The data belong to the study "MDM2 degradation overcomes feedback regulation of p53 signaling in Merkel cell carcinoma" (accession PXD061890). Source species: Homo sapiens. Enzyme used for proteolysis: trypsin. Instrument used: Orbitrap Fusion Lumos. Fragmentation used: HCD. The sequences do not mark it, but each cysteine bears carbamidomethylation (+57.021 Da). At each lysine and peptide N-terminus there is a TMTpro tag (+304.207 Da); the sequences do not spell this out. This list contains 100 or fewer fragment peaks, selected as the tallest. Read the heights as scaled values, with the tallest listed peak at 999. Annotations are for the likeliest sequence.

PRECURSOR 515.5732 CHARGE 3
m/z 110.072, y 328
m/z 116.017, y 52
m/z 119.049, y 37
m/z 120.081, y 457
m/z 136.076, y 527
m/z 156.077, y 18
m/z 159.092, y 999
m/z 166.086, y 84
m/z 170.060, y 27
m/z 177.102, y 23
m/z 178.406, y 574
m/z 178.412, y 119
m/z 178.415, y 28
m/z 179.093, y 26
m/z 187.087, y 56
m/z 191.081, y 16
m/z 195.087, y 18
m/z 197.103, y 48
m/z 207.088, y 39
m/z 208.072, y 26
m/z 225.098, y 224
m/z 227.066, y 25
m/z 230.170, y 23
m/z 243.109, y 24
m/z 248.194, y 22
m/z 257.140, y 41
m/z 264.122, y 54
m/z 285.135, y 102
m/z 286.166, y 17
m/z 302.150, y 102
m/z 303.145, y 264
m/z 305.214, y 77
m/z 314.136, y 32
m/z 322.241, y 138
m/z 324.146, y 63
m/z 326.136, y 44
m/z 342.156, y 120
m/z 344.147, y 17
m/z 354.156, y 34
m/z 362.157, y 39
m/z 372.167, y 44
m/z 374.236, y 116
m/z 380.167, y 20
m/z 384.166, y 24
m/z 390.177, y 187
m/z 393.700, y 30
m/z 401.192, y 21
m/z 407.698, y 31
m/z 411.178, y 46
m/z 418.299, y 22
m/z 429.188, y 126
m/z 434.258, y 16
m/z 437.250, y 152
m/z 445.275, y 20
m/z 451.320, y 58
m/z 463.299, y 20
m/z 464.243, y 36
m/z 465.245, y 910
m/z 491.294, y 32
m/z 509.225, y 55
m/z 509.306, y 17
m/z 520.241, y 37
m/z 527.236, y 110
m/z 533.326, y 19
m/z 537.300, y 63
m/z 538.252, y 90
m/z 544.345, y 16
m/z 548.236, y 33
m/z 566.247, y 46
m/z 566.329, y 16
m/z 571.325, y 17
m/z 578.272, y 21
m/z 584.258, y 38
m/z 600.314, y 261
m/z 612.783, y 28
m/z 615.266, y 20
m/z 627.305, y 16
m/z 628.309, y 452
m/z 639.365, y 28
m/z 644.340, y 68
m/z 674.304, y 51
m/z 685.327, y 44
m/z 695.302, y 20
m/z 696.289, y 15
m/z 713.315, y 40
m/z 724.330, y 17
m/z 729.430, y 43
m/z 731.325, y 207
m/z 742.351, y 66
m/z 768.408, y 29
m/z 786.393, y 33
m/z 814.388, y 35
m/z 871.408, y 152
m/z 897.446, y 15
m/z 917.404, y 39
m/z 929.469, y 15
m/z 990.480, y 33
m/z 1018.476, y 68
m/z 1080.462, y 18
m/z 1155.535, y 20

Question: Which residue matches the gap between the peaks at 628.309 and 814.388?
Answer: They sit 186.079 apart, and that matches tryptophan (W) (residue mass 186.079).

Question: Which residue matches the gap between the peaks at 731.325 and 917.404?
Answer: For a gap of 186.079, the match is tryptophan (W), with residue mass 186.079.

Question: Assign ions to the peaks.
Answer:
immonium W	159.092
b1	465.245
immonium Y	136.076
immonium F	120.081
b2	628.309
immonium H	110.072
y2	303.145
a2	600.314
internal HS	225.098
y6	731.325
y3	390.177
a1	437.250
b4	871.408
internal GFHS	429.188
internal GFH	342.156
y4	527.236
y2-H2O	285.135
y1	166.086
whole tag	305.214
b5	1018.476
y4-H2O	509.225
y4²⁺	264.122
y5	674.304
internal HS-CO	197.103
y3-H2O	372.167
y6-H2O	713.315
internal HS-H2O	207.088
y7	917.404
internal HSH	362.157
b3	814.388
a3	786.393
a5	990.480
b7-H2O²⁺	612.783
b6²⁺	578.272
b6	1155.535
y8	1080.462
internal HSH-H2O	344.147

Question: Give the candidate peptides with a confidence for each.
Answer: CYWGFHSHF
Confidence in the match: 99%

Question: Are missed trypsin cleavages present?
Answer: There are none.

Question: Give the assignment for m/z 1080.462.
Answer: m/z 1080.462, ion y8, the last 8 residues (YWGFHSHF), charge 1+.